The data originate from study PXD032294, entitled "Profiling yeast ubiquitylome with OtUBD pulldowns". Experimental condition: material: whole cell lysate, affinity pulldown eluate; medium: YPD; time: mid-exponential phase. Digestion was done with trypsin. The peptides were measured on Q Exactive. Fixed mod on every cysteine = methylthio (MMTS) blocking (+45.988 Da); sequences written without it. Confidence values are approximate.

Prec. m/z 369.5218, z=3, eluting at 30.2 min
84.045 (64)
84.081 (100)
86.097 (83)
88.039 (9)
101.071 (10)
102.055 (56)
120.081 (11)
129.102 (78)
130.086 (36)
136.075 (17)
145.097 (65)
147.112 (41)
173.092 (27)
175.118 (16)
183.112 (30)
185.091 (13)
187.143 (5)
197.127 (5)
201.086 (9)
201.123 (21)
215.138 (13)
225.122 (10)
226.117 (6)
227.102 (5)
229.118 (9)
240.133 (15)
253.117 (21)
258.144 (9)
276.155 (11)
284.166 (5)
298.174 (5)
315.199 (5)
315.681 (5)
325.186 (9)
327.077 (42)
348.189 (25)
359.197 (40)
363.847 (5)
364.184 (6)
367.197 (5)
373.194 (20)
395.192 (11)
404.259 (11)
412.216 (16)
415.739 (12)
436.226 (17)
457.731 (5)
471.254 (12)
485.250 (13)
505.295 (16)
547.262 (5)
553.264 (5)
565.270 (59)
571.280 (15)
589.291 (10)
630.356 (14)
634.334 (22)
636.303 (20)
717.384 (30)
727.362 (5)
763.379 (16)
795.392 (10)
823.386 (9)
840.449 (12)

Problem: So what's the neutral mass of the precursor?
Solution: Neutral mass: 1105.544 Da; formula: (m/z − 1.00728) × 3.

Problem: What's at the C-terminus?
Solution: K (lysine).

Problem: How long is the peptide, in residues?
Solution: 9 residues long.

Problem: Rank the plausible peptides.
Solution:
1. M(+15.99)ELSTRPEK (99%)

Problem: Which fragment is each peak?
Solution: 84.045 (imm(E-H2O)), 84.081 (imm(K-NH3)), 86.097 (imm(L/I)), 102.055 (imm(E)), 129.102 (y1-H2O), 130.086 (y1-NH3), 147.112 (y1), 258.144 (y2-H2O), 276.155 (y2), 315.681 (y5++), 348.189 (precursor-CH4SO+++), 359.197 (y6++), 363.847 (precursor-NH3+++), 364.184 (precursor-NH3+++ 13C), 415.739 (y7++), 471.254 (y8-H2O++), 630.356 (y5), 717.384 (y6)

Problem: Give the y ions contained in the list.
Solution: y1, y2, y5, y6 and y7.

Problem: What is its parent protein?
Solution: Threonine--tRNA ligase, cytoplasmic (THS1, P04801), residues 503 to 511.